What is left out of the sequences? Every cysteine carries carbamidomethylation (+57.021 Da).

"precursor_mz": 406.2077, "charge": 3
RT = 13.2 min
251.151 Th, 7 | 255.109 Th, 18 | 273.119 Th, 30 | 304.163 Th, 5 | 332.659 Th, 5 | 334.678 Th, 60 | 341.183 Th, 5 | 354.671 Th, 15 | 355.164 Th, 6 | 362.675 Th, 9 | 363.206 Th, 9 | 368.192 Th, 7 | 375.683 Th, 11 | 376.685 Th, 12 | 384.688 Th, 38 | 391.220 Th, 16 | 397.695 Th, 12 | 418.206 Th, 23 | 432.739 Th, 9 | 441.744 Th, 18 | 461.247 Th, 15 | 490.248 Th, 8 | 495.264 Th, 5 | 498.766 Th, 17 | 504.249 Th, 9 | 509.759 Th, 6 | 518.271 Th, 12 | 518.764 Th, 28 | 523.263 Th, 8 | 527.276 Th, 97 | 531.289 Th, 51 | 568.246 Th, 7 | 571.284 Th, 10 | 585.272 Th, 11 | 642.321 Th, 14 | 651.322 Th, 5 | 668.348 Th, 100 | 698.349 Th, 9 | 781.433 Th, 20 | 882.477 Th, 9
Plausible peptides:
1. YGNTIHLNER | very strong, 99%
Calculated monoisotopic mass: 1215.5996 Da; Mass error: +1.3 ppm; Share of listed intensity explained: 70%; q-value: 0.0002; Protein match: Propionyl-CoA carboxylase, alpha subunit (pccA, Q1DDA2); Residues: 220-229; Measured neutral mass: 1215.601 Da; Cleavage: one end was not made by the enzyme
Fragment assignments: internal-IH = 251.151, internal-GNT-H2O = 255.109, internal-GNT = 273.119, y_2 = 304.163, y_5^2 = 334.678, y_6^2 = 391.220, y_3 = 418.206, y_7-H2O^2 = 432.739, y_7^2 = 441.744, y_8-NH3^2 = 490.248, y_8^2 = 498.766, y_9-H2O^2 = 518.271, y_9-NH3^2 = 518.764, y_9^2 = 527.276, y_4 = 531.289, y_5-NH3 = 651.322, y_5 = 668.348, y_6 = 781.433, y_7 = 882.477

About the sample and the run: Sample from Myxococcus xanthus DK 1622. Recorded for this sample: strain: DK1622 background; material: cells. The peptides result from digestion with trypsin. Instrument = Orbitrap Exploris 480; fragmentation = HCD.